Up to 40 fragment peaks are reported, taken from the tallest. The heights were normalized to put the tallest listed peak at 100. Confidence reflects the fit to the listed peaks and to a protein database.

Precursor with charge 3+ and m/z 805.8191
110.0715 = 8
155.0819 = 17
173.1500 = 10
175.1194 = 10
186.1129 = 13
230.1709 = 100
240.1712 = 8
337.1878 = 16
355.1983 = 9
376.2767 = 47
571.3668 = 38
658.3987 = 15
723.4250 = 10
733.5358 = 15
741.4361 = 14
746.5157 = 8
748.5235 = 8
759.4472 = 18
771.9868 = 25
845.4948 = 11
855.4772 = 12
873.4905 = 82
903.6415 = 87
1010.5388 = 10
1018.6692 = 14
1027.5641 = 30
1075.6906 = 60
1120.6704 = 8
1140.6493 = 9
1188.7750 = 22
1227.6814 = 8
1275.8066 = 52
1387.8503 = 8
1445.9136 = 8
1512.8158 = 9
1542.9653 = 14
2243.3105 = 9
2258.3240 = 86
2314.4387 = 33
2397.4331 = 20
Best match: [+229.1629]-IK[+100.0160]STNPGISIGDVAK[+229.1629]K[+229.1629]
Confidence: very likely
Modified residues: a TMT 6/10/11-plex tag on the N-terminus, succinylation on K2, a TMT 6/10/11-plex tag on K15 and a TMT 6/10/11-plex tag on K16
Share of listed intensity explained: 74%
Bond coverage: 13 of 15
Protein match: High mobility group protein B3 (HMGB3, O15347)
Precursor neutral mass: 2414.435 Da
Residues the ladder does not order: I1-K2, V13-A14
Peak assignments:
tag ion	230.1709
y(4)	903.6415
b(5)	873.4905
y(6)	1075.6906
y(8)	1275.8066
y(1)	376.2767
b(2)	571.3668
b(7)	1027.5641
y(11)++	771.9868
y(7)	1188.7750
b(4)	759.4472
int(PG)	155.0819
y(2)	733.5358
b(3)	658.3987
y(11)	1542.9653
y(5)	1018.6692
b(4)-H2O	741.4361
b(5)-H2O	855.4772
a(5)	845.4948
b(7)-NH3	1010.5388
b(12)	1512.8158
b(8)	1140.6493
int(PGIS)	355.1983
y(10)	1445.9136
b(9)	1227.6814

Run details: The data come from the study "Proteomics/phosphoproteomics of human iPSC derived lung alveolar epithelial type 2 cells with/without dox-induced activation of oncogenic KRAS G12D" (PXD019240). The sample is from Homo sapiens. Conditions of this sample: strain: iPSC line with NKX2-1 GFP and SFTPC tdTomato reporters; material: iPSC-derived alveolar epithelial type 2 cells; genotype: doxycycline-inducible KRAS G12D in AAVS1; extract: whole proteome; tmt mix: doxycycline vs vehicle. Digestion of the proteins employed trypsin. Acquired on Q Exactive HF-X. The software merged each recognised isotope cluster into one peak at charge 1.